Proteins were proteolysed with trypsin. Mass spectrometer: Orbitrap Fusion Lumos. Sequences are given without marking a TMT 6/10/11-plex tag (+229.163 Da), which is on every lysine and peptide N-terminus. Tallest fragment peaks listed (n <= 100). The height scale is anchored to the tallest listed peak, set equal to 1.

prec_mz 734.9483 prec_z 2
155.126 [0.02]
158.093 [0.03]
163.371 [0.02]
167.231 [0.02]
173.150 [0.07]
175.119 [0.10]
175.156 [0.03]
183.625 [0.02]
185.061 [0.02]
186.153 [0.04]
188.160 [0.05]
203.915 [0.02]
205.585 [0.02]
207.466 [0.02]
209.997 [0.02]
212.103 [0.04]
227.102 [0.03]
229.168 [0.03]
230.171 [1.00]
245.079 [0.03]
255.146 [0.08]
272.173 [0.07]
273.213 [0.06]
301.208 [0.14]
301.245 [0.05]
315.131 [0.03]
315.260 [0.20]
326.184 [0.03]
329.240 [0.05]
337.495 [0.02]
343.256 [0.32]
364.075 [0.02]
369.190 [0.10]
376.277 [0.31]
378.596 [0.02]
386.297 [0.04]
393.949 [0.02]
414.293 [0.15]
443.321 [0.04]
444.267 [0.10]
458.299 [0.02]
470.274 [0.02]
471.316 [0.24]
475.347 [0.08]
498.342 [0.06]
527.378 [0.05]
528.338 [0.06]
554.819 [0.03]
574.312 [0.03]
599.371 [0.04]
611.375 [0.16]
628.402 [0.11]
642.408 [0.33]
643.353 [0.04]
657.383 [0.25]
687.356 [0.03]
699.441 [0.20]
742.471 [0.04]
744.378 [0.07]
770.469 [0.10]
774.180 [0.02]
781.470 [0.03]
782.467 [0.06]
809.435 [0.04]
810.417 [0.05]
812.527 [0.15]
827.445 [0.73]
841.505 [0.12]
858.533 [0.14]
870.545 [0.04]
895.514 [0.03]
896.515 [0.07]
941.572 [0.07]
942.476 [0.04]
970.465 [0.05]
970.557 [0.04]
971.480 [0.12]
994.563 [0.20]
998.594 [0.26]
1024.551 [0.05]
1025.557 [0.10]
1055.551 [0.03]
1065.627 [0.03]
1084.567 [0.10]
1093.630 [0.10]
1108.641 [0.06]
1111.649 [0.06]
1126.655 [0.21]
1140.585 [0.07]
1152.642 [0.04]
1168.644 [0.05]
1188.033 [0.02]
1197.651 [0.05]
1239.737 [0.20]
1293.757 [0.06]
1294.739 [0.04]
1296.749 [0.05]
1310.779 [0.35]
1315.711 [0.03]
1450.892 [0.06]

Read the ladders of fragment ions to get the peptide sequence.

Precursor m/z 734.9483, charge 2+, neutral mass 1467.882 Da.

For the y series, read from the C-terminus and start from water plus a proton (19.018):
y1 376.277: +357.259 = K(+229.16)
y2 475.347: +99.070 = V
y3 628.402: +153.055 = H(+15.99)
y4 699.441: +71.039 = A
y5 812.527: +113.086 = L/I
y6 941.572: +129.045 = E
y7 998.594: +57.022 = G
y8 1126.655: +128.061 = Q
From the final y ion to the whole peptide (MH+): 342.23 = L/I with the terminal +229.16

b series, reading in from the N-terminus, initial value a proton (1.007):
b1 343.256: +342.249 = L/I with the terminal +229.16
b2 471.316: +128.060 = Q
b3 528.338: +57.022 = G
b4 657.383: +129.045 = E
b5 770.469: +113.086 = L/I
b6 841.505: +71.036 = A
b7 994.563: +153.058 = H(+15.99)
b8 1093.630: +99.067 = V
Difference between MH+ less water and the last b ion: 357.25 = K(+229.16)

Peptide matched to the spectrum: LQGEIAH(ox)VK, computed mass 1467.882 Da. Telling L from I takes more than these masses.

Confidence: high
Peak annotations: 230.17 = cleaved tag; 343.26 = b_1; 376.28 = y_1; 998.59 = y_7; 657.38 = b_4; 471.32 = b_2; 1126.66 = y_8; 315.26 = a_1; 699.44 = y_4; 994.56 = b_7; 611.38 = y_3-NH3; 812.53 = y_5; 841.51 = b_6; 628.40 = y_3; 1093.63 = b_8; 770.47 = b_5; 475.35 = y_2; 941.57 = y_6; 1108.64 = y_8-H2O; 528.34 = b_3; 443.32 = a_2; 742.47 = a_5; 554.82 = y_8-H2O++; 315.13 = internal-QGE